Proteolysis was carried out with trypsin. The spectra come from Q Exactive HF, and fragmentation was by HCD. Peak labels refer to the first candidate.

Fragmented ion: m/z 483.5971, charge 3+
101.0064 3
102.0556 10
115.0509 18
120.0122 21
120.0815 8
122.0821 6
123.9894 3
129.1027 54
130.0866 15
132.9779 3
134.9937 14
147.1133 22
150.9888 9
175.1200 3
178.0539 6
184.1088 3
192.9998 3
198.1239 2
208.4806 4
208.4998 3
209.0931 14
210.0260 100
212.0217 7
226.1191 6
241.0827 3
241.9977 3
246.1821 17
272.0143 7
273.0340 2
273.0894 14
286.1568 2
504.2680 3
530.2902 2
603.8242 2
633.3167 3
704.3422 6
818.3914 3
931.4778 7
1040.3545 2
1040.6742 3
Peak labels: {"147.1133": "y1 +K", "246.1821": "y2 +V", "504.2680": "y4 +EE", "633.3167": "y5 +E", "704.3422": "y6 +A", "818.3914": "y7 +N", "931.4778": "y8 +L", "530.2902": "y9^2 +K", "603.8242": "y10^2 +F", "129.1027": "y1-H2O", "130.0866": "y1-NH3", "226.1191": "b2-NH3", "102.0556": "imm. E", "120.0815": "imm. F"}
Putative peptide: NKFKLNAEEEVK (firm)
Error: +1.6 ppm; Residues whose order the peaks leave open: N1-K2